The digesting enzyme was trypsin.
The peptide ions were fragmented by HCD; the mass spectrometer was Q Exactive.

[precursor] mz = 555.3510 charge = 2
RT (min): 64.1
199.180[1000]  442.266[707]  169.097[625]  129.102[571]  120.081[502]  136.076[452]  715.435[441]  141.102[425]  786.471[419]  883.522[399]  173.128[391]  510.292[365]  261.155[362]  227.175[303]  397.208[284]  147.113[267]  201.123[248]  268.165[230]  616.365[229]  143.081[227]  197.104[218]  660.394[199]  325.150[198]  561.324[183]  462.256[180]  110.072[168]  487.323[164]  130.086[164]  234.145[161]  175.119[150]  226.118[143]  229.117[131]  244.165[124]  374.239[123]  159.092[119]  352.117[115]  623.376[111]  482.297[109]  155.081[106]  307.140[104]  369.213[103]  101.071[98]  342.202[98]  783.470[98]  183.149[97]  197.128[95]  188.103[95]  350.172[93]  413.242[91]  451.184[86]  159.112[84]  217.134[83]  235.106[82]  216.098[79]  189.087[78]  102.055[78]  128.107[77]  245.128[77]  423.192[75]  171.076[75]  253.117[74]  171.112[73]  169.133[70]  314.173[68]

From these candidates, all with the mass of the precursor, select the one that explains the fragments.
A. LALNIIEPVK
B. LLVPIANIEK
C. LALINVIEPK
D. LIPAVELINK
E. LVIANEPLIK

Answer: D (LIPAVELINK). Ion types: b and y; matched: 1 for A, 4 for B, 2 for C, 11 for D and 1 for E.

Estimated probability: 0.99
Annotated peaks: 102.055 E immonium | 129.102 y1-H2O | 130.086 y1-NH3 | 147.113 y1 | 199.180 a2 | 227.175 b2 | 261.155 y2 | 268.165 PAV internal | 342.202 VEL internal | 374.239 y3 | 397.208 PAVE internal | 413.242 AVEL internal | 442.266 y8++ | 487.323 y4 | 510.292 PAVEL internal | 616.365 y5 | 623.376 b6 | 715.435 y6 | 786.471 y7 | 883.522 y8